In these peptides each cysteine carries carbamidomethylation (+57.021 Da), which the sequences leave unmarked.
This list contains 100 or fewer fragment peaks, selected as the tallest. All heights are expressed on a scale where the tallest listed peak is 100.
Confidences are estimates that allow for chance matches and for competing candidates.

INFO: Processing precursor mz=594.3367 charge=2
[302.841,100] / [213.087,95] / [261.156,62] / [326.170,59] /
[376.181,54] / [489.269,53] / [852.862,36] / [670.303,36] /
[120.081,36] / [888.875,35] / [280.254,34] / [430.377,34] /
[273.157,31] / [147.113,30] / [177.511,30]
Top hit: IPDIIFIDGGK, confident, 99%
Modified residues: none; Chemical formula: C56H90N12O16; Monoisotopic mass: 1186.6598 Da; Share of listed intensity explained: 54%; Backbone bonds with an ion: 5 of 10; Order not shown by the fragments: I1-D3, I4-F6
Peak annotations:
  120.081 imm F
  147.113 y1
  213.087 internal-PD
  261.156 y3
  326.170 b3
  376.181 y4
  489.269 y5

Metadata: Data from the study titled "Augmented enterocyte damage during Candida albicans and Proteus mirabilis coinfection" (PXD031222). Organisms in this study: Candida albicans and Proteus mirabilis HI4320. Sample conditions: strain: HI4320; medium: KBM cell culture medium; treatment: none (unconditioned medium); time: 5 h. The protein sample was treated with trypsin for digestion. Acquired on Q Exactive HF.